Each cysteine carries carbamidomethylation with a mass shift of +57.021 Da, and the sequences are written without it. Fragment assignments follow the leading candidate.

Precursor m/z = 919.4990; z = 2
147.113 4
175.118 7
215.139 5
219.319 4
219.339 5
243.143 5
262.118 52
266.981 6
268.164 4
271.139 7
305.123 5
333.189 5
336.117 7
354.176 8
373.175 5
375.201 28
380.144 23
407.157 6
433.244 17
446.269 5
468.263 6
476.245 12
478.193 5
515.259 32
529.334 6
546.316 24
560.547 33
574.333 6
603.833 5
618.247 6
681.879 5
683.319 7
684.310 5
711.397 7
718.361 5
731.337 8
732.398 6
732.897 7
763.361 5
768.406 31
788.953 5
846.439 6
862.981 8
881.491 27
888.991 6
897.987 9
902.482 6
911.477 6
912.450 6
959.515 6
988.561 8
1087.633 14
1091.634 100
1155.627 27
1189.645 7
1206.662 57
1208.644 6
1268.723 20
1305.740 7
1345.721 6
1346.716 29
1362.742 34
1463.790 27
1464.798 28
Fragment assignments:
y1: 175.118
LT internal: 215.139
b2: 262.118
y3: 333.189
b3: 375.201
y4: 446.269
b4: 476.245
b5-H2O: 515.259
y10(2+): 546.316
y5: 574.333
y11(2+): 603.833
y13(2+): 681.879
y6: 711.397
y14(2+): 732.398
y14(2+) 13C: 732.897
y7: 768.406
y15(2+): 788.953
y8: 881.491
y10: 1091.634
y11-NH3: 1189.645
y11: 1206.662
y12: 1305.740
y13-NH3: 1345.721
y13: 1362.742
y14: 1463.790
y14 13C: 1464.798
Interpretation: (carb)-AFLTGVDPILGHQLSAR, very high
PTMs: carbamylation on the N-terminus
Calculated mass: 1836.9846 Da
Organism: Homo sapiens
Residues the ladder does not order: A1-F2, P8-I9, S15-A16

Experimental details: The sample material stems from Homo sapiens. Peptides were produced with trypsin as the protease. Fragmented by HCD.